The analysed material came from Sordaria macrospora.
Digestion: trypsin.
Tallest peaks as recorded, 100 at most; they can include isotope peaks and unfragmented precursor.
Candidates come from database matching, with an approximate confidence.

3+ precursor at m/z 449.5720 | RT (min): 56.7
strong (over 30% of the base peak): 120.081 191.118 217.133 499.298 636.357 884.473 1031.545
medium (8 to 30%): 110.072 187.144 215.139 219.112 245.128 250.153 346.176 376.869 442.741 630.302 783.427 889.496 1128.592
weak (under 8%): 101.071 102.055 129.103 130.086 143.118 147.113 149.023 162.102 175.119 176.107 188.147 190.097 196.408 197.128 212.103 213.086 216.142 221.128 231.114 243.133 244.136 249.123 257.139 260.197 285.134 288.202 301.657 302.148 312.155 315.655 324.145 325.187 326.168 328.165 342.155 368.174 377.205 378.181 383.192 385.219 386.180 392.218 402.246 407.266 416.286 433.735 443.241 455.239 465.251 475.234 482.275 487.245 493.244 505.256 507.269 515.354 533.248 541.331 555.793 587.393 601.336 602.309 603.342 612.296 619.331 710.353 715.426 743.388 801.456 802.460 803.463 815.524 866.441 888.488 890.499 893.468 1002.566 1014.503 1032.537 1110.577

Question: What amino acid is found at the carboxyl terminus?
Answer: That is arginine (R).

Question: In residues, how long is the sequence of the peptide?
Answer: 11 amino acid residues.

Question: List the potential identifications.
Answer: AFPFTFHPNIR
Confidence: very high

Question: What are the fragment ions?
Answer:
499.298 → y4
120.081 → F immonium
191.118 → a2
636.357 → y5
1031.545 → y8
884.473 → y7
217.133 → internal FP-28
110.072 → H immonium
783.427 → y6
1128.592 → y9
250.153 → y4^2+
376.869 → y9^3+
245.128 → internal FP
442.741 → y7^2+
346.176 → internal PFT
219.112 → b2
630.302 → internal PFTFH
328.165 → internal PFT-18
221.128 → internal FT-28
402.246 → y3
386.180 → internal TFH
175.119 → y1
507.269 → y8-18^2+
482.275 → y4-17
285.134 → internal FH
249.123 → internal FT
392.218 → y6^2+
493.244 → internal FPFT
555.793 → y9-18^2+
257.139 → internal FH-28
377.205 → y9^3+ 13C
1110.577 → y9-18
288.202 → y2
533.248 → internal FTFH
433.735 → y7-18^2+
385.219 → y3-17
212.103 → internal PN
619.331 → y5-17
325.187 → internal PNI
231.114 → internal FT-18
443.241 → y7^2+ 13C
368.174 → internal TFH-18